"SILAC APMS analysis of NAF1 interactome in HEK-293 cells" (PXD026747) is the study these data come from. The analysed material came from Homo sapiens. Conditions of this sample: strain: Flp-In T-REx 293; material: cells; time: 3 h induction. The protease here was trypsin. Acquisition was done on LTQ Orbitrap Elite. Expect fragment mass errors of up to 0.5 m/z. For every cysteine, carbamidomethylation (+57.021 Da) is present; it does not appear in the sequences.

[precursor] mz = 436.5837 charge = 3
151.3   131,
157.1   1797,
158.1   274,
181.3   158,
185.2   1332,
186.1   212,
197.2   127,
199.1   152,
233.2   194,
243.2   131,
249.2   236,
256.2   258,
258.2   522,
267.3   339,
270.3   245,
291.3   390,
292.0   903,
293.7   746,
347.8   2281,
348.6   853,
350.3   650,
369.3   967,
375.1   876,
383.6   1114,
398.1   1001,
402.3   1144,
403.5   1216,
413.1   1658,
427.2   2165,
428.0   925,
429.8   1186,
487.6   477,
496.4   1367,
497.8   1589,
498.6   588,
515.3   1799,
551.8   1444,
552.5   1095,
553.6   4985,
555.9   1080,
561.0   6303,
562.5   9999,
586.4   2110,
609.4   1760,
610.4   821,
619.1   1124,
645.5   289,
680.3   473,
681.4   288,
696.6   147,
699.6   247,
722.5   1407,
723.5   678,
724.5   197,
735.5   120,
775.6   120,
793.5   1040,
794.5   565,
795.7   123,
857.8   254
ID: ALEHSALAINHK(+4.03) 0.99
Mods: a SILAC label on K12
Chemical formula: C57H90[2H]4N18O17
Calculated monoisotopic mass: 1306.7295 Da
Precursor error: -0.2 ppm
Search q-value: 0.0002
Peak identities: b2 = 185.2, y4^2+ = 258.2, y2-H2O = 270.3, y5^2+ = 293.7, y6^2+ = 350.3, y3 = 402.3, y11^3+ = 413.1, y9^2+ = 497.8, y4 = 515.3, y10-H2O^2+ = 553.6, y10^2+ = 562.5, y5 = 586.4, b6 = 609.4, b6 M+1 = 610.4, y11^2+ = 619.1, y6 = 699.6, b7 = 722.5, b7 M+1 = 723.5, b8 = 793.5, b8 M+1 = 794.5